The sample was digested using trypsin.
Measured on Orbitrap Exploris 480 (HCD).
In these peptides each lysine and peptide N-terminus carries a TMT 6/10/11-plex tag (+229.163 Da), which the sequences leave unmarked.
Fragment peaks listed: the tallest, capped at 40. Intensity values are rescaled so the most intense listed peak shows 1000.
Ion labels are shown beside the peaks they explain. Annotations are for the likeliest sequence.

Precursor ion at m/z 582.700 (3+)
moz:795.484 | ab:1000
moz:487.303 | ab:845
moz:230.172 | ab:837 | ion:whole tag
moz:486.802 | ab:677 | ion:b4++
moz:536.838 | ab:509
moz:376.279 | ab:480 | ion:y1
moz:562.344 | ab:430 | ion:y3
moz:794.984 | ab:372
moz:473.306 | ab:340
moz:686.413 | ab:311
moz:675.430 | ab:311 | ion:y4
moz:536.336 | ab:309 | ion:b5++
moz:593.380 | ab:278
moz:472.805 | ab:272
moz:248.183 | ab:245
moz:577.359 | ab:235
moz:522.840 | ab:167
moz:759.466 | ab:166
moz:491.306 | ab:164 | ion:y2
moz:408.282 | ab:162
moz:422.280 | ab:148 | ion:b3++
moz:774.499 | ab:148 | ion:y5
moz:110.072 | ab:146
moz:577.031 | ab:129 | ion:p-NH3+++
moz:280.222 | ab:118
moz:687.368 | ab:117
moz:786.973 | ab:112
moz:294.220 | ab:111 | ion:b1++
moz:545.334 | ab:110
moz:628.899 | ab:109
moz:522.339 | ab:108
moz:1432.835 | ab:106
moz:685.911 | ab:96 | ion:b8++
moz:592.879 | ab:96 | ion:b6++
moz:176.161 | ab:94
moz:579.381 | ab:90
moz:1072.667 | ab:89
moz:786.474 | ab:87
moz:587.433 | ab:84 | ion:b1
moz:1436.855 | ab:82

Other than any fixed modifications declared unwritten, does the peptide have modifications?
No modification to report.

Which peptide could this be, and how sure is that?
KQQEVIADK
Estimated confidence: almost certain, 99%

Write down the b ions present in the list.
b1, b3, b4, b5, b6 and b8.

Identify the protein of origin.
Cytoplasmic dynein 1 heavy chain 1 (DYNC1H1, Q14204), residues 3266 to 3274.

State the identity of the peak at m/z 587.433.
The ion at m/z 587.433 is b1, corresponding to the first residue (K), charge 1+.

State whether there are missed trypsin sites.
Yes, 1: after K1.